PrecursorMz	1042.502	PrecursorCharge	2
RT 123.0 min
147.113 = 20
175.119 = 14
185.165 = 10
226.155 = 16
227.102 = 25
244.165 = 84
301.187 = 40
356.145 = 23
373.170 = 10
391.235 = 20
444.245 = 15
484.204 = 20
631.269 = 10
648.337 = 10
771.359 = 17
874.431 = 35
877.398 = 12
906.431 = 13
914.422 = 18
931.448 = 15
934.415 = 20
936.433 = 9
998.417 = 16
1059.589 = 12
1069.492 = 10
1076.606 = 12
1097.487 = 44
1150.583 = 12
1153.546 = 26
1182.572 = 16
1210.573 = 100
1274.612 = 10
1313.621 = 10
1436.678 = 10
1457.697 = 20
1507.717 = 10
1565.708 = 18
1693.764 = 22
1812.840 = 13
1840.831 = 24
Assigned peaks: 147.113 y1, 185.165 a2, 226.155 y2-H2O, 227.102 int. PE, 244.165 y2, 356.145 int. PEE, 391.235 y3, 484.204 int. PEEQ, 631.269 int. PEEQF, 648.337 y5, 771.359 b6, 874.431 y7, 906.431 a7, 934.415 b7, 936.433 y14++, 1069.492 a8, 1097.487 b8, 1150.583 y9, 1182.572 a9, 1210.573 b9, 1436.678 b11, 1507.717 y11, 1565.708 b12, 1693.764 b13, 1812.840 a14, 1840.831 b14
Best match: VLGFC[+57.0215]H[+57.0215]YYLPEEQFPK (strong)
PTMs: carbamidomethylation on C5 and carbamidomethylation on H6
Formula: C99H138N22O26S
Theoretical neutral mass: 2082.9873 Da
Matched intensity: 73%
Bonds covered: 11 of 15
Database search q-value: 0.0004
From protein: Sodium/potassium-transporting ATPase subunit alpha-3 (Atp1a3, Q6PIC6)
Species: Mus musculus
Order taken from the database: V1-L2, G3-C5, P10-E11

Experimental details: The sample was sourced from Mus musculus. Experimental condition: genotype: wild type. Digestion of the proteins employed trypsin. MS2 spectra: HCD, acquired on Q Exactive Plus.